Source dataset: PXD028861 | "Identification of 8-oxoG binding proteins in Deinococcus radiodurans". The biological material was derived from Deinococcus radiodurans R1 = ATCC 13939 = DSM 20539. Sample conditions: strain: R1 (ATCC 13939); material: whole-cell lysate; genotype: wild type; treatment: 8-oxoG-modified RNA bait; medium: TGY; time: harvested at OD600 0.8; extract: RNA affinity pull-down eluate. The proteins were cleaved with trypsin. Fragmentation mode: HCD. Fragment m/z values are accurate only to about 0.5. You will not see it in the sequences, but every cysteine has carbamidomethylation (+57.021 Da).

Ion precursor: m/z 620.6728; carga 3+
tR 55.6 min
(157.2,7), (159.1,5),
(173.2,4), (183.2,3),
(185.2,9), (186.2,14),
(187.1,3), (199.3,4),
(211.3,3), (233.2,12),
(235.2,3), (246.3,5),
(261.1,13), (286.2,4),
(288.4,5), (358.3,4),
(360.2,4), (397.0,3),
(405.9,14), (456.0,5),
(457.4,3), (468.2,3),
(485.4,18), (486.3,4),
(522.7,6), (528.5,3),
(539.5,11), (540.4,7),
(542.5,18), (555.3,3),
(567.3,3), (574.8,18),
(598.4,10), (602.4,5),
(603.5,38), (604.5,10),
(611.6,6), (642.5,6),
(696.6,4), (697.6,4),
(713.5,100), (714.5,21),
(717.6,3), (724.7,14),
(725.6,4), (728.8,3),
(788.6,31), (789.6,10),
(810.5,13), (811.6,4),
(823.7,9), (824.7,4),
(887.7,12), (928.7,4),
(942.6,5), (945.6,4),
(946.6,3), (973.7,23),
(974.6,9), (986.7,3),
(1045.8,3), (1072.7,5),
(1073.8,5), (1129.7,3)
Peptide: RVNDLDPYVGKPLM(ox)VK
Est. probability: 0.99
Mods: oxidation on M14 | Monoisotopic mass: 1858.9975 Da | Precursor error: -0.5 ppm
Annotation: 246.3 y2, 405.9 b7^2, 457.4 a4, 485.4 b4, 486.3 b4+i, 574.8 y10^2, 598.4 b5, 603.5 y5, 604.5 y5+i, 713.5 b6, 714.5 b6+i, 788.6 y7, 789.6 y7+i, 810.5 b7, 811.6 b7+i, 887.7 y8, 973.7 b8, 974.6 b8+i, 1072.7 b9, 1129.7 b10